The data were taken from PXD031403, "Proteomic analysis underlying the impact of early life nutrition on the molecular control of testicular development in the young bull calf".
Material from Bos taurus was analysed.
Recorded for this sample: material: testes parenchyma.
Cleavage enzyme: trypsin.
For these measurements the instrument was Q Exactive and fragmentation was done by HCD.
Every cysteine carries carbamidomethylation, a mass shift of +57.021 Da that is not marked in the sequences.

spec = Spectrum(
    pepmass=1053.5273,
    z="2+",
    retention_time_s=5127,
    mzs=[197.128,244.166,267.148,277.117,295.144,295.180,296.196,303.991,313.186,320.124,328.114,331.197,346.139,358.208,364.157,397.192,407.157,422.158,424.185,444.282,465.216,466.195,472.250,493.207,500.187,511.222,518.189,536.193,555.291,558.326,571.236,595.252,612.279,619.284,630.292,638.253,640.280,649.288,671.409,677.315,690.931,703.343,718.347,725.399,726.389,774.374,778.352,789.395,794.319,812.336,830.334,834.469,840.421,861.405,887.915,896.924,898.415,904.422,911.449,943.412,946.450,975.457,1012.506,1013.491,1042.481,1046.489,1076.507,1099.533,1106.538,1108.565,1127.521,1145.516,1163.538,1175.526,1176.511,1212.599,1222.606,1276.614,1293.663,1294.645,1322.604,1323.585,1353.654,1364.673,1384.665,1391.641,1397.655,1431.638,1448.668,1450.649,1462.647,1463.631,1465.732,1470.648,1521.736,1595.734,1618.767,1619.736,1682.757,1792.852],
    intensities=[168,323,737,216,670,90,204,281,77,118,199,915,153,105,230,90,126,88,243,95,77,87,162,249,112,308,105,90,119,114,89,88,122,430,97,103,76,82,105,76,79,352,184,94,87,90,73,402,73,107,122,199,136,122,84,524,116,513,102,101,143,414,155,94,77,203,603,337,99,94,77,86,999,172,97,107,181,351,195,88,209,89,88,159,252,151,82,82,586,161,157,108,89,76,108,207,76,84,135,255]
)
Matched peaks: 331.197 y3 +PSK, 444.282 y4 +I, 558.326 y5 +N, 671.409 y6 +L, 834.469 y7 +Y, 1222.606 y10 +N(+0.98)CI, 1293.663 y11 +A, 1364.673 y12 +A, 1465.732 y13 +T, 1792.852 y16 +PDD, 896.924 y16^2, 946.450 y17^2 +V, 313.186 y3-18, 1276.614 y11-17, 887.915 y16-18^2, 197.128 b2-18, 296.196 b3-18, 328.114 int(PDD), 571.236 int(PDDTAA)
Suggested sequence: LTVPDDTAAN(+0.98)CIYLNIPSK
Assignment confidence: 0.80
Measured neutral mass: 2105.040 Da